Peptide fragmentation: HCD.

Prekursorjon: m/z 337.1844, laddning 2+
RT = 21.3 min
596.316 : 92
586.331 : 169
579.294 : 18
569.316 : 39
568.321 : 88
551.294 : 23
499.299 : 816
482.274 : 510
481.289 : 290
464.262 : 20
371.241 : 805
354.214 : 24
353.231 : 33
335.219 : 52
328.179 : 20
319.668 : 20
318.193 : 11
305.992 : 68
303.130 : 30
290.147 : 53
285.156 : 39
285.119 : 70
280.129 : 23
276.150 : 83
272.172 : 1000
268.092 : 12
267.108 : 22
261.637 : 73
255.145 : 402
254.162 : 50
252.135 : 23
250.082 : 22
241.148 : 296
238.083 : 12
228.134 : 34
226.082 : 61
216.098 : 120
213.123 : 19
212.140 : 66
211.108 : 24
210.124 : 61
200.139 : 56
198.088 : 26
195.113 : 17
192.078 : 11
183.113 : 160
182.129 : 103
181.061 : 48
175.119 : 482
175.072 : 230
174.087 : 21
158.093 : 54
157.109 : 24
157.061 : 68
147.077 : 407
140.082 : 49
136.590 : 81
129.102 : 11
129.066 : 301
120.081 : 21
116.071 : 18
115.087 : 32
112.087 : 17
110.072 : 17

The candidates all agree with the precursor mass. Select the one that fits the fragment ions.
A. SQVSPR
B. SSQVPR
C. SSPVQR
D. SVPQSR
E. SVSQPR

Select B (SSQVPR).

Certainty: very high, 99%
Peaks accounted for: 112.09 Imm-R-NH3 | 147.08 a2 | 157.06 b2-H2O | 157.11 y1-H2O | 158.09 y1-NH3 | 175.07 b2 | 175.12 y1 | 198.09 SQ-H2O internal | 200.14 QV-CO internal | 216.10 SQ internal | 228.13 QV internal | 254.16 y2-H2O | 255.15 y2-NH3 | 272.17 y2 | 285.12 b3-H2O | 285.16 y5-NH3 2+ | 303.13 b3 | 328.18 prec-H2O 2+ | 353.23 y3-H2O | 354.21 y3-NH3 | 371.24 y3 | 481.29 y4-H2O | 482.27 y4-NH3 | 499.30 y4 | 568.32 y5-H2O | 586.33 y5